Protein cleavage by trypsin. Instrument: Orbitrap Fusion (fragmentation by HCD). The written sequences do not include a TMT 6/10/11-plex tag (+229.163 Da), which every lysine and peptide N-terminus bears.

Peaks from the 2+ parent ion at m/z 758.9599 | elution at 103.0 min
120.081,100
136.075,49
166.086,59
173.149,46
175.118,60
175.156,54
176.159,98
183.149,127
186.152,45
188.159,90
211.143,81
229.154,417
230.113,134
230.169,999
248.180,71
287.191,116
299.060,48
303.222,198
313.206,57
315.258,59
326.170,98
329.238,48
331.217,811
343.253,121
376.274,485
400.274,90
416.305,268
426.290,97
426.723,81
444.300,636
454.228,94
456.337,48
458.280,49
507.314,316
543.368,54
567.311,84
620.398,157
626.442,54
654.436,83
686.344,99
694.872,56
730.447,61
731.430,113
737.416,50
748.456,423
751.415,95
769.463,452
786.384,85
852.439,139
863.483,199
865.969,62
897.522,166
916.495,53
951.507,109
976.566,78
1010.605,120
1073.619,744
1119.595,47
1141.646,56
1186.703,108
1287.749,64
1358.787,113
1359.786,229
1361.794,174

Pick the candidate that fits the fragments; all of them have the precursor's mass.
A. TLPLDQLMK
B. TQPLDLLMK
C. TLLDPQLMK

Choose A, TLPLDQLMK. Matched b and y fragment ions: 15 for A, 8 for B and 12 for C.

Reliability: 0.99
Peak identities: 183.149 [int(LP-CO)], 211.143 [int(LP)], 230.169 [whole tag], 303.222 [a1], 326.170 [int(PLD)], 331.217 [b1], 376.274 [y1], 416.305 [a2], 426.290 [b2-H2O], 444.300 [b2], 454.228 [int(PLDQ)], 507.314 [y2], 567.311 [int(PLDQL)], 620.398 [y3], 626.442 [a4], 654.436 [b4], 730.447 [y4-H2O], 731.430 [y4-NH3], 748.456 [y4], 769.463 [b5], 863.483 [y5], 897.522 [b6], 976.566 [y6], 1010.605 [b7], 1073.619 [y7], 1141.646 [b8], 1186.703 [y8]